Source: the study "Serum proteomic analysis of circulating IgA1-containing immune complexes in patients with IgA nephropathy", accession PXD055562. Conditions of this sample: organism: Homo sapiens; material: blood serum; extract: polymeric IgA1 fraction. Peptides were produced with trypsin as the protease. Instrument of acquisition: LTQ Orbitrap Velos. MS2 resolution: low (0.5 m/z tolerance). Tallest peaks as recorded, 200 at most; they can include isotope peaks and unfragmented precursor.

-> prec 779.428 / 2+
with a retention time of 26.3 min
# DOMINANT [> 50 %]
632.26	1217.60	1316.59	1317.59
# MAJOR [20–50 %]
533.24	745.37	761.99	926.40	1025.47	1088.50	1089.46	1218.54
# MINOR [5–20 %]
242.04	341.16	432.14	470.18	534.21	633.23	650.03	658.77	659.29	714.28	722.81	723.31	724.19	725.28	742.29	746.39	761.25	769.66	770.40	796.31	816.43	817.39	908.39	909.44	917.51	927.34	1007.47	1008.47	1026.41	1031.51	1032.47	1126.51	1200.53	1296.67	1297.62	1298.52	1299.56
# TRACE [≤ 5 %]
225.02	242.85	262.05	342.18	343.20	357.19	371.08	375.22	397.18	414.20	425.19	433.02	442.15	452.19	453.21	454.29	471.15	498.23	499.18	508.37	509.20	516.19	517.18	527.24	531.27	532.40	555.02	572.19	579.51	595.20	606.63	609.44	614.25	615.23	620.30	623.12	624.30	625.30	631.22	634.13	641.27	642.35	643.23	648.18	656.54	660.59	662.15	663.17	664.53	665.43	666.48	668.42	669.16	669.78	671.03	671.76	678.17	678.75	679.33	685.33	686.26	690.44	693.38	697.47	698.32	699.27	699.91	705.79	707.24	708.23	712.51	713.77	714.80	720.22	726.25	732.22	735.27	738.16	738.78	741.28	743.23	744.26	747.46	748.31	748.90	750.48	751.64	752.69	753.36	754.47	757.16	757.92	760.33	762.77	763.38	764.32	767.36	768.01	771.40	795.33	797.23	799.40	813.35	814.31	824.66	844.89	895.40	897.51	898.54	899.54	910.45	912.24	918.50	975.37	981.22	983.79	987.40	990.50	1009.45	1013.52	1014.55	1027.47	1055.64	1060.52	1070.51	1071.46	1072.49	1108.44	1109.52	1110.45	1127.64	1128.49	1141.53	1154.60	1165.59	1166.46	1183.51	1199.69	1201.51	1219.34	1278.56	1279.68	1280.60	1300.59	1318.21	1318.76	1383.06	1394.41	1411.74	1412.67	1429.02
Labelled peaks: 1316.59 y13; 1317.59 y13 13C; 1217.60 y12; 632.26 y6; 1088.50 y11; 533.24 y5; 1218.54 y12 13C; 1089.46 y11 13C; 1025.47 b10; 745.37 y7; 926.40 b9; 816.43 y8; 909.44 b9-17; 432.14 y4; 242.04 b2; 917.51 y9; 770.40 p-18^2; 633.23 y6 13C; 658.77 y13^2; 470.18 b4; 341.16 b3; 796.31 b8-17; 1296.67 b13; 1031.51 y10; 1008.47 b10-17; 1299.56 y13-17; 722.81 y14^2; 742.29 b7; 1126.51 b11; 534.21 y5 13C; 927.34 b9 13C; 817.39 y8 13C; 1026.41 b10 13C; 1297.62 b13 13C; 1007.47 b10-18; 725.28 b7-17; 908.39 b9-18; 746.39 y7 13C; 1032.47 y10 13C; 1200.53 y12-17; 1108.44 b11-18; 624.30 b6-17; 262.05 y2; 797.23 b8-17 13C; 813.35 b8; 1071.46 y11-17; 527.24 b5; 1300.59 y13-17 13C; 641.27 b6; 1279.68 b13-17; 1411.74 b14; 1070.51 y11-18; 918.50 y9 13C; 1201.51 y12-17 13C; 433.02 y4 13C; 795.33 b8-18; 1127.64 b11 13C; 910.45 b9-17 13C; 1009.45 b10-17 13C; 1412.67 b14 13C; 814.31 b8 13C; 453.21 b4-17; 743.23 b7 13C; 1278.56 b13-18; 471.15 b4 13C; 499.18 a5; 442.15 a4; 1280.60 b13-17 13C; 1013.52 y10-18; 225.02 b2-17; 625.30 b6-17 13C; 642.35 b6 13C; 726.25 b7-17 13C; 1072.49 y11-17 13C
Suggested sequence: IQVEGNTAIVTGIDK
P(correct): 0.99
Mods: none
Formula: C67H116N18O24
Monoisotopic mass: 1556.8410 Da